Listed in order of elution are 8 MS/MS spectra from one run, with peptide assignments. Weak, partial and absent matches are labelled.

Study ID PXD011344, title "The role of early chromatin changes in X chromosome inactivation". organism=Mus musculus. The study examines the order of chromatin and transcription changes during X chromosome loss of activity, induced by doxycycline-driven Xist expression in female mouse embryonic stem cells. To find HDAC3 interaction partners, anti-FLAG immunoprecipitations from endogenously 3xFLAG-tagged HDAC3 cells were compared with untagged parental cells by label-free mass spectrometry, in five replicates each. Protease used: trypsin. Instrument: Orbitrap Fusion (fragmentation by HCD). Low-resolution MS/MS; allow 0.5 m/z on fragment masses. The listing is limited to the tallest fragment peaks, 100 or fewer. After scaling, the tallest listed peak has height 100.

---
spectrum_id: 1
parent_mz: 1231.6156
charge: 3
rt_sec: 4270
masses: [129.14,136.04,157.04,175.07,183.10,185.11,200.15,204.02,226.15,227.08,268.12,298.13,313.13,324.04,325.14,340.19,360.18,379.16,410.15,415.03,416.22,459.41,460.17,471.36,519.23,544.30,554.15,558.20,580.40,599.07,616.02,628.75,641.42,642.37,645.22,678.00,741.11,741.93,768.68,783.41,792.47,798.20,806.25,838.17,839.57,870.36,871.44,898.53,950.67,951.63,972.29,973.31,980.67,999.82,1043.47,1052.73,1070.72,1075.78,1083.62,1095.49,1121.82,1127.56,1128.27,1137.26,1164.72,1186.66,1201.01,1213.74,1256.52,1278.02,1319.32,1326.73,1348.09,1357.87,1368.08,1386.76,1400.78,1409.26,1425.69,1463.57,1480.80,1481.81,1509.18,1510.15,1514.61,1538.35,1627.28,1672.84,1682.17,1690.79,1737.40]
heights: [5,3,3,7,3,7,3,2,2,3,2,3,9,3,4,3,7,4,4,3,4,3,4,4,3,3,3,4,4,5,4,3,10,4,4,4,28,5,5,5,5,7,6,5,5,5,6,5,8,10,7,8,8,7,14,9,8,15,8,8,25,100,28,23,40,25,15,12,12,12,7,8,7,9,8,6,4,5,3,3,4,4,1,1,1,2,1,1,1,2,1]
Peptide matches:
- LAQPPEFYEEAKLDDTSYN[+0.9840]PGLLTTQEPAIGKR | 0.40
- LAQPPEFYEEAKLDDTSYNPGLLTTQEPAIGKR picked at isotope +1 | 0.05
Matched peaks, taking the likeliest candidate: 136.04 imm. Y | 175.07 y1 | 185.11 b2 | 313.13 b3 | 360.18 y3 | 410.15 b4 | 544.30 y5 | 641.42 y6 | 642.37 y6+i | 741.11 y14^2 | 783.41 b7 | 898.53 y8 | 1075.78 b9 | 1083.62 y10-17 | 1121.82 y30-18^3 | 1127.56 y30^3 | 1164.72 y31-18^3 or y31-17^3 | 1186.66 b10-18 | 1201.01 y22-18^2 or y22-17^2 | 1213.74 y11 | 1326.73 y12 | 1386.76 b12-17 | 1480.80 y14 | 1481.81 y14+i | 1690.79 y30^2

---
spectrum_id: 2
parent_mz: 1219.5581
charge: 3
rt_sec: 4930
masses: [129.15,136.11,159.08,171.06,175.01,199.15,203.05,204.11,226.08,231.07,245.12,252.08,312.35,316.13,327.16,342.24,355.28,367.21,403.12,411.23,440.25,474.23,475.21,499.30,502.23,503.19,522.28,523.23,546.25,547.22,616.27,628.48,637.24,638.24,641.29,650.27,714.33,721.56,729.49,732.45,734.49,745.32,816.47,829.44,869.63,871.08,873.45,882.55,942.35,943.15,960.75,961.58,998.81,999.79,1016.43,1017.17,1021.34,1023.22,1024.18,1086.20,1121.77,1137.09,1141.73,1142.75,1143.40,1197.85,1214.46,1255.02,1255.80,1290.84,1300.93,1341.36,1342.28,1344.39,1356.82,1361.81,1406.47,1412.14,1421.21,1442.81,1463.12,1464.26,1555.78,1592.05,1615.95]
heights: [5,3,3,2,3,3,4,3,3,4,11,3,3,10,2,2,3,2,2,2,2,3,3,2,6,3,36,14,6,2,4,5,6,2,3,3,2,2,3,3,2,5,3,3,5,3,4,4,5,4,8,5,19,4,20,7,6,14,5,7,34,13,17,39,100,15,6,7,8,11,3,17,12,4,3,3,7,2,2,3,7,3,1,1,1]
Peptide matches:
- TEPM[+15.9949]AWNETADLGLDIGAQGEALGYRQ[+0.9840]DDPSYR | 0.30
- TEPM[+15.9949]AWNETADLGLDIGAQ[+0.9840]GEALGYRQDDPSYR | 0.30
- TEPM[+15.9949]AWNETADLGLDIGAQGEALGYRQDDPSYR picked at isotope +1 | 0.30
Protein's organism: Mus musculus
Matched peaks, taking the likeliest candidate: 136.11 imm. Y | 159.08 imm. W | 175.01 y1 | 203.05 a2 | 231.07 b2 | 475.21 b4 | 522.28 y4 | 523.23 y4+i | 546.25 b5 | 547.22 b5+i | 637.24 y5 | 638.24 y5+i | 714.33 b6-18 | 732.45 b6 | 998.81 y18^2 | 1137.09 y31-18^3 | 1141.73 y21^2 | 1142.75 y31^3 | 1197.85 y22^2 | 1255.80 y23^2 | 1290.84 y24^2 | 1341.36 y25^2 | 1463.12 y27^2

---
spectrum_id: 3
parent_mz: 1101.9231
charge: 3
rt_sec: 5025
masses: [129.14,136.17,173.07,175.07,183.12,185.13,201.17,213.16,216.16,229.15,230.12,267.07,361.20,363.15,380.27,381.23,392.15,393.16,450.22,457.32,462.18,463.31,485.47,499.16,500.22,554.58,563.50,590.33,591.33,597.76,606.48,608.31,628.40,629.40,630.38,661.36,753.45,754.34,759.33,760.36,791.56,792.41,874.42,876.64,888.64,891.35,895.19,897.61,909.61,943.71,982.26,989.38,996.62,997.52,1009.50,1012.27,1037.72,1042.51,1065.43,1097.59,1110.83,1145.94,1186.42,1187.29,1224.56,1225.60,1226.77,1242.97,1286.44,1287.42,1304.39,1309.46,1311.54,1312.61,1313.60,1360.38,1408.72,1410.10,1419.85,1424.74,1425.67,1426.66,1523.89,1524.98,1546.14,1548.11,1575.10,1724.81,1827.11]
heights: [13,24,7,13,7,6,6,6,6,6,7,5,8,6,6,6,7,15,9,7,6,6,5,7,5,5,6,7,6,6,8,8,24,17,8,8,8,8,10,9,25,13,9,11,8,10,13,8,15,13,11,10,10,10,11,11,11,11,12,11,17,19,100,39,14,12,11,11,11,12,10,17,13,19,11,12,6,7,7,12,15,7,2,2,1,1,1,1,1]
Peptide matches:
- VLGSVEFSLPPSQPLPAGTSPIHTSLLDMRR picked at isotope +1 | 0.15
- VLGSVEFSLPPSQ[+0.9840]PLPAGTSPIHTSLLDMRR | 0.15
Matched peaks, taking the likeliest candidate: 175.07 y1 | 185.13 a2 | 213.16 b2 | 462.18 y3 | 876.64 y16^2 | 1012.27 y28^3 | 1186.42 y22^2 | 1224.56 y10-17 | 1225.60 y10-17+i | 1242.97 y23^2 | 1286.44 y24^2 | 1408.72 y12-17 | 1424.74 y26^2 | 1425.67 y12 | 1426.66 y12+i

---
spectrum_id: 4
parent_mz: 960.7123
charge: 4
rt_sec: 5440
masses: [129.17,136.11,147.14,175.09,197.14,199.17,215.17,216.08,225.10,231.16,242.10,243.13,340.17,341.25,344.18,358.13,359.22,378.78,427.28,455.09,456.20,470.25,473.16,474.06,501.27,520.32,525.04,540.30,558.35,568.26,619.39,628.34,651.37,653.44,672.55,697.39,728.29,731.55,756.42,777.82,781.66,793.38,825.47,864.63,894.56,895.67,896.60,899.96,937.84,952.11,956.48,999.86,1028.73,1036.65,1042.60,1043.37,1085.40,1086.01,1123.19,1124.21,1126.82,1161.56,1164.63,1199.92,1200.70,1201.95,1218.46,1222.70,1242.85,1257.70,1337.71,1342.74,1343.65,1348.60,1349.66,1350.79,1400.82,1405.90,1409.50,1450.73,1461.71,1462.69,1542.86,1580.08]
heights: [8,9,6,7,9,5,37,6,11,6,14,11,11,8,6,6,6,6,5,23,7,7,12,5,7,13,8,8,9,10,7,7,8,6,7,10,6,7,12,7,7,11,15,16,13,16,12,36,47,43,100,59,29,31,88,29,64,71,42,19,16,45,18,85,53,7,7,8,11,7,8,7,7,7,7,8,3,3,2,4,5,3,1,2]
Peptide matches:
- ELDDLEQWIQEREVVAASHELGQDYEHVTMLR picked at isotope +1 | 0.35
- ELDDLEQWIQ[+0.9840]EREVVAASHELGQDYEHVTMLR | 0.30
- ELDDLEQWIQER[+0.9840]EVVAASHELGQDYEHVTMLR | 0.10
Matched peaks, taking the likeliest candidate: 136.11 imm. Y | 175.09 y1 | 215.17 a2 | 225.10 b2-18 | 340.17 b3-18 | 358.13 b3 | 378.78 y6^2 | 455.09 b4-18 | 456.20 b4-18+i | 473.16 b4 | 474.06 b4+i | 520.32 y4 | 525.04 y8^2 | 558.35 a5 | 568.26 b5-18 | 619.39 y5 | 697.39 b6-18 | 731.55 y12^2 | 756.42 y6 | 793.38 b20^3 | 864.63 y14^2 | 899.96 y23^3 | 937.84 y24^3 | 999.86 y25^3 | 1028.73 y18^2 or b26^3 | 1042.60 y26^3 | 1085.40 y27^3 | 1123.19 y28^3 | 1161.56 y29^3 | 1199.92 y30^3 | 1348.60 y11 | 1349.66 y11+i | 1405.90 y24^2 | 1461.71 y12 | 1462.69 y12+i

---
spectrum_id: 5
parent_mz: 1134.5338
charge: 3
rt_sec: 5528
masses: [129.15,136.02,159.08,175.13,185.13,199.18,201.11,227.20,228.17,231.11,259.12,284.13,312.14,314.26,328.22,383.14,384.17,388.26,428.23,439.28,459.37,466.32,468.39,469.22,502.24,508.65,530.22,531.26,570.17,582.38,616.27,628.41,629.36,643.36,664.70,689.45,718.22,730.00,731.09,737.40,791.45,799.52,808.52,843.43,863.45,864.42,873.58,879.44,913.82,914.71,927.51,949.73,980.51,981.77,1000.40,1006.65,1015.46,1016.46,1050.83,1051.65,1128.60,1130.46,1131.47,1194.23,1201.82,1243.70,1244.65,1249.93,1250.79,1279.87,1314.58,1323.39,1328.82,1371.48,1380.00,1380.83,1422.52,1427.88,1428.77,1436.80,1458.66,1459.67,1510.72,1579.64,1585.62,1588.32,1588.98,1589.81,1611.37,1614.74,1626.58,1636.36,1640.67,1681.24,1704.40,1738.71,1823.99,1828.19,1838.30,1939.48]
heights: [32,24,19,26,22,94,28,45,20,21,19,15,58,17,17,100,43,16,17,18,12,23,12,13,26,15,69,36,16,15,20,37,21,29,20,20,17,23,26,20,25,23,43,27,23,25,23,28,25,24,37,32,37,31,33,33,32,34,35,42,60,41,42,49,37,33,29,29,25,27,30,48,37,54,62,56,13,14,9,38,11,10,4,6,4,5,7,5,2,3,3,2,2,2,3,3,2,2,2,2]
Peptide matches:
- LITETNCQLWVVEEQ[+0.9840]GVSQIDGDFDDYKR | 0.55
- LITETNCQLWVVEEQGVSQ[+0.9840]IDGDFDDYKR | 0.25
Matched peaks, taking the likeliest candidate: 136.02 imm. Y | 159.08 imm. W | 175.13 y1 | 199.18 a2 | 227.20 b2 | 328.22 b3 | 388.26 b7^2 | 439.28 b4-18 | 466.32 y3 | 508.65 y8^2 or b9^2 | 730.00 y12^2 | 843.43 y6 | 863.45 y15-18^2 | 913.82 b16-18^2 | 1015.46 y8 | 1016.46 b9 | 1050.83 y18^2 | 1128.60 p-18^3 | 1130.46 y9 | 1194.23 b21^2 | 1243.70 y10 | 1244.65 y10+i | 1249.93 y21^2 | 1314.58 y22^2 | 1371.48 y11 | 1422.52 y24^2 | 1458.66 y12 | 1459.67 y12+i | 1588.32 y27^2 | 1614.74 y14 | 1640.67 b14-18

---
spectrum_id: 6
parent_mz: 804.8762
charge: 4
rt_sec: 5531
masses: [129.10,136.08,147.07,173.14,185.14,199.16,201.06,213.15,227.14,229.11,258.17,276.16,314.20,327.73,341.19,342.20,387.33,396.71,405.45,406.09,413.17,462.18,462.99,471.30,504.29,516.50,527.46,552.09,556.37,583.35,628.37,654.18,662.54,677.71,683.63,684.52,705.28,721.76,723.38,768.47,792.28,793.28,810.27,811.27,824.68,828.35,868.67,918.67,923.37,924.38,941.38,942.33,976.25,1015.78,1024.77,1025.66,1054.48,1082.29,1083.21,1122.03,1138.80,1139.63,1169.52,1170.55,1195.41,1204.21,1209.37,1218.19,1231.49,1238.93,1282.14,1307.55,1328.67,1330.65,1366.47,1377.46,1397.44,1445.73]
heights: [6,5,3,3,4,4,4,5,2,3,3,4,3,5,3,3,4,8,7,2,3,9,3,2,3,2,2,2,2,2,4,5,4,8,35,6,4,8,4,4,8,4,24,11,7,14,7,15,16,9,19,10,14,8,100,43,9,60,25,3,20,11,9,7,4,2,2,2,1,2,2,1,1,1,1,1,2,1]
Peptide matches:
- RGS[+79.9663]GDTSSLIDPDTSLSELRESLSEVEEK | 0.75
- RGSGDT[+79.9663]SSLIDPDTSLSELRESLSEVEEK | 0.15
Protein's organism: Mus musculus
Matched peaks, taking the likeliest candidate: 147.07 y1 | 258.17 y2-18 | 276.16 y2 | 327.73 b6^2 | 387.33 y3-18 | 471.30 b9^2 | 504.29 y4 | 556.37 b6-98 | 654.18 b6 | 677.71 y18-18^3 or y18-17^3 | 683.63 y18^3 | 810.27 b8-18 | 811.27 b8-18+i | 824.68 y14^2 | 828.35 b8 | 918.67 y16^2 | 923.37 b9-18 | 941.38 b9 | 942.33 b9+i | 976.25 y17^2 | 1024.77 y18^2 | 1054.48 b10 | 1082.29 y19^2 | 1138.80 y20^2 | 1169.52 b11 | 1170.55 b11+i | 1195.41 y21^2

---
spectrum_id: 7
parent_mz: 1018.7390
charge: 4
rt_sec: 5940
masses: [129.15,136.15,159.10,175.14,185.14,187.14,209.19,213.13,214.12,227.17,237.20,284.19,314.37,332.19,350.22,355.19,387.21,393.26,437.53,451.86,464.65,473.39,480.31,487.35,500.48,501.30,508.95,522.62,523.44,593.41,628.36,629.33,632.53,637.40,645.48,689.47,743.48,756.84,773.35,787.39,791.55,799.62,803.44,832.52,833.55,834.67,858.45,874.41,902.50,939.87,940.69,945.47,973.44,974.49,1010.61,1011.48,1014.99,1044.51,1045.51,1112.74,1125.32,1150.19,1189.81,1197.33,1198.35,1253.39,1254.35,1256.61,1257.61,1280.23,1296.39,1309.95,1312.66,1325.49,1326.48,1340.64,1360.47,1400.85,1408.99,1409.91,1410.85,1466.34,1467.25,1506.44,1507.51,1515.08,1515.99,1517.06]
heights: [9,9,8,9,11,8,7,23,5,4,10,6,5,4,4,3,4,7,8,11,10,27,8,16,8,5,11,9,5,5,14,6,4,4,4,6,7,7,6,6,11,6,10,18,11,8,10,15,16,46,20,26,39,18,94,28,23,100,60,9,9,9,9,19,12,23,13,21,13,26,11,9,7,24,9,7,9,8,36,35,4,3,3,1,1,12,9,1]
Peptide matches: none found

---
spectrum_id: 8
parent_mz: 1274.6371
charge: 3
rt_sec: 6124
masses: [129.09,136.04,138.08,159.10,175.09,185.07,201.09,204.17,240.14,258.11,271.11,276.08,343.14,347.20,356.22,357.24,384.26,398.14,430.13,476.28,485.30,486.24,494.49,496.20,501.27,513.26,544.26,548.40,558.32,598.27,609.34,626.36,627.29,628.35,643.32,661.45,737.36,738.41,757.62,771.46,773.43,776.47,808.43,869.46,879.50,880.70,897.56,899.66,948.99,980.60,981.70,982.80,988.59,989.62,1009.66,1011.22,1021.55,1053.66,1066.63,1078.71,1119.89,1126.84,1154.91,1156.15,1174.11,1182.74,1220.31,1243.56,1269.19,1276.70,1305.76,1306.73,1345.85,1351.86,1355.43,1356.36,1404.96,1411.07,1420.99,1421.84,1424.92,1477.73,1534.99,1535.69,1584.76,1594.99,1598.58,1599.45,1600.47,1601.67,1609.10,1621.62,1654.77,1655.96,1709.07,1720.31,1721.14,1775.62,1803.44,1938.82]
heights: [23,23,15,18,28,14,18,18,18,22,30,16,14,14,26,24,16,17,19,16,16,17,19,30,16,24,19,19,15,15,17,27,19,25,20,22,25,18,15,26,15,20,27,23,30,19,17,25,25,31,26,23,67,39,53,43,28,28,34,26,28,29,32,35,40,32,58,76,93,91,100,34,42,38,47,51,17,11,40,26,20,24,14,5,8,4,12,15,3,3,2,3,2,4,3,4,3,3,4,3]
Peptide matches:
- VGNIEIKDLMVGDEASELRSMLEVN[+0.9840]YPMENGIVR | 0.80
Matched peaks: 129.09 a2 | 136.04 imm. Y | 175.09 y1 | 271.11 b3 | 356.22 a4 | 384.26 b4 | 485.30 a5 | 496.20 b5-17 | 513.26 b5 | 558.32 y5 | 609.34 b6-17 | 626.36 b6 | 737.36 b7-17 | 869.46 b8 | 897.56 y8-18 | 1011.22 y17^2 | 1066.63 y28^3 | 1078.71 y9 | 1119.89 y19^2 | 1154.91 y20^2 | 1305.76 y23^2 | 1355.43 y24^2 | 1420.99 y25^2 | 1534.99 y27^2 or y13 | 1584.76 b15 | 1598.58 y28^2 | 1654.77 b16-17 | 1720.31 y30^2